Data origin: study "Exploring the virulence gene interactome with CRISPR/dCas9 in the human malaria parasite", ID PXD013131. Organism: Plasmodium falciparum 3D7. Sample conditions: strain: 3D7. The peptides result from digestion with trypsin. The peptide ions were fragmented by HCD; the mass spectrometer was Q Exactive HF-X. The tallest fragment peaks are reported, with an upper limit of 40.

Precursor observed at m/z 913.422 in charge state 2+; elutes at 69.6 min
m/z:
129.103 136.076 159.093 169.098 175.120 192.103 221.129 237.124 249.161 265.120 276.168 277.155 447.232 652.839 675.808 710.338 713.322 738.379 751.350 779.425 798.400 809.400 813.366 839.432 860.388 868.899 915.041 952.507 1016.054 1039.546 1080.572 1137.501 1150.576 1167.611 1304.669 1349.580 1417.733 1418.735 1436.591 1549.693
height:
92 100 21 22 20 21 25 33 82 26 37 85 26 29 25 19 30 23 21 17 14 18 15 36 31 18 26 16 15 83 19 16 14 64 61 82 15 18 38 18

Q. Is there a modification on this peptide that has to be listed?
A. No, nothing to report.

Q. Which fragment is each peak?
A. 175.120 y1 +R | 713.322 y6 | 860.388 y7 +F | 1137.501 y9 +NY | 1349.580 y11 +PD | 1549.693 y13 +LS | 277.155 b2 +IY | 249.161 a2 | 136.076 immonium Y

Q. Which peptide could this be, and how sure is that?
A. IYLSPDNYFSYSSNR [confident]

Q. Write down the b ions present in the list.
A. b2.

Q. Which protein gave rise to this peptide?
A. E3 ubiquitin-protein ligase, putative (PF3D7_1004300, Q8IJZ4), residues 582 to 596.

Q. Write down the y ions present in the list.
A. y1, y6, y7, y9, y11 and y13.

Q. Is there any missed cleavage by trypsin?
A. None.